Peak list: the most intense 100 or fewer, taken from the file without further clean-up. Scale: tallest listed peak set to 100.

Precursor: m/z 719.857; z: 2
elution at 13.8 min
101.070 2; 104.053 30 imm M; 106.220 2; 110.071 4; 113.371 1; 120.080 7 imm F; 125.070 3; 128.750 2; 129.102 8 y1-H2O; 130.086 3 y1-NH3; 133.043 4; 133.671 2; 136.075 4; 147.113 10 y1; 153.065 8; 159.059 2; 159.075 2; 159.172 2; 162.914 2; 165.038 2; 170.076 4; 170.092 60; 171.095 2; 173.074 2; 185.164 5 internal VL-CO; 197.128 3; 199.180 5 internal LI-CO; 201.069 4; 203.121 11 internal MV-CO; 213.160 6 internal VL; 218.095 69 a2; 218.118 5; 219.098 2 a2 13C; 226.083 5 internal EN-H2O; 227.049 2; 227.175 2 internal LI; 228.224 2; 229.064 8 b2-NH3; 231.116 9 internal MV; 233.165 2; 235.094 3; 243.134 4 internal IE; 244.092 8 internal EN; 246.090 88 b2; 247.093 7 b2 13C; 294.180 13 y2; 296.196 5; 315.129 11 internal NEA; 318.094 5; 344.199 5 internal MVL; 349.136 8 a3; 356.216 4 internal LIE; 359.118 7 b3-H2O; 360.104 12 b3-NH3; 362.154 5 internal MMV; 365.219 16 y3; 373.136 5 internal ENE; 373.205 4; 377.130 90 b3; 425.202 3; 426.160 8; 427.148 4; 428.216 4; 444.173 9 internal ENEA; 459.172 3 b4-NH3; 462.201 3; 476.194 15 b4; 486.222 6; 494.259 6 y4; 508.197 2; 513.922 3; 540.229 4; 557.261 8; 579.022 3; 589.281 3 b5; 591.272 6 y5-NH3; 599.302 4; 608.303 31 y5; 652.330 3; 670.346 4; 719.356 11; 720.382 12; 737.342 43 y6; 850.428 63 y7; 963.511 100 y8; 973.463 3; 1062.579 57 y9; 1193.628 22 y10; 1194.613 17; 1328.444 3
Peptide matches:
* NMMVLIENEAFK (99%)
Calculated mass: 1437.6996 Da | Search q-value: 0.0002 | Order not fixed by the main ion series: N1-M2

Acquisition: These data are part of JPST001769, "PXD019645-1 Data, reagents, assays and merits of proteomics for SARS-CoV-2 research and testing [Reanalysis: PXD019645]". Proteolytic enzyme: trypsin. Measurements were performed with Orbitrap Fusion Lumos as the instrument.